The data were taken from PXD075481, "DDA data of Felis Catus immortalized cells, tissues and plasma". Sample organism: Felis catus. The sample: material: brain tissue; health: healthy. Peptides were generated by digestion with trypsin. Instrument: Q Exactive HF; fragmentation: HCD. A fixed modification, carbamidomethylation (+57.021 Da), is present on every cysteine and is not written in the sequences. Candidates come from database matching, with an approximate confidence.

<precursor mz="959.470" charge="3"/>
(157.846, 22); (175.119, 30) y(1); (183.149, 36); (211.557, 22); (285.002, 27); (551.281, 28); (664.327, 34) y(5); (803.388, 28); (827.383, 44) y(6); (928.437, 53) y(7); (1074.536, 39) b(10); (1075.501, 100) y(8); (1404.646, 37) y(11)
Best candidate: EKYGIGEPTVPSTIAEEFTYNPFMR
Confidence in the match: strong, 90%
Other possibilities: none in contention
Modified residues: none | Chemical formula: C131H194N30O41S | Bond coverage: 7 of 24 | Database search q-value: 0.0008 | Protein match: Hydroxyacylglutathione hydrolase, mitochondrial (IGFALS, A0ABI7WDT4) | Protein positions: 251-275 | Taxon: Felis catus | Observed mass: 2875.388 Da | Order not fixed by the main ion series: E1-V10, P11-I14, A15-E17, N21-M24